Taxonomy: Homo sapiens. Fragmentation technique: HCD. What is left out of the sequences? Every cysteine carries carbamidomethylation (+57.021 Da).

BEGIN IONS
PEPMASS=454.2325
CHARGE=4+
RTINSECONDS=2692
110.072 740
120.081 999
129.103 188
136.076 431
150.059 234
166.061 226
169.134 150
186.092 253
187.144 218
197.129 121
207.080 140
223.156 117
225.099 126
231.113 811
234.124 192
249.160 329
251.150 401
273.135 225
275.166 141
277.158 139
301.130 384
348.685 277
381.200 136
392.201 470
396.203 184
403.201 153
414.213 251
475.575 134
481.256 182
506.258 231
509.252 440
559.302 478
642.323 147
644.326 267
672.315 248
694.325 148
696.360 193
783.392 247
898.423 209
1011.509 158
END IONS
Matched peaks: 150.059 is y1, 207.080 is y2, 403.201 is y4, 559.302 is y5, 696.360 is y6, 348.685 is y6++, 783.392 is y7, 392.201 is y7++, 898.423 is y8, 1011.509 is y9, 506.258 is y9++, 644.326 is y11++, 475.575 is y12+++, 509.252 is b4-H2O, 672.315 is b5-H2O, 169.134 is internal-PV-CO, 197.129 is internal-PV, 223.156 is internal-IH-CO, 225.099 is internal-SH, 249.160 is internal-YL-CO, 251.150 is internal-IH, 273.135 is internal-HY-CO, 277.158 is internal-YL, 301.130 is internal-HY, 381.200 is internal-SHR, 414.213 is internal-IHY, 110.072 is immonium H, 120.081 is immonium F, 136.076 is immonium Y
Assignment: EFIHYLLDSHRPVGM
Est. probability: 99%
Other possibilities: nothing close
Modifications: none
Elemental formula: C83H124N22O22S
Share of listed intensity explained: 76%
Cleavages seen: 10 of 14
Protein match: Carbohydrate sulfotransferase 9 (CHST9, Q7L1S5)
Position in protein: 332-346
Organism: Homo sapiens
Measured neutral mass: 1812.901 Da
Order not fixed by the main ion series: E1-I3, Y5-L6, P12-V13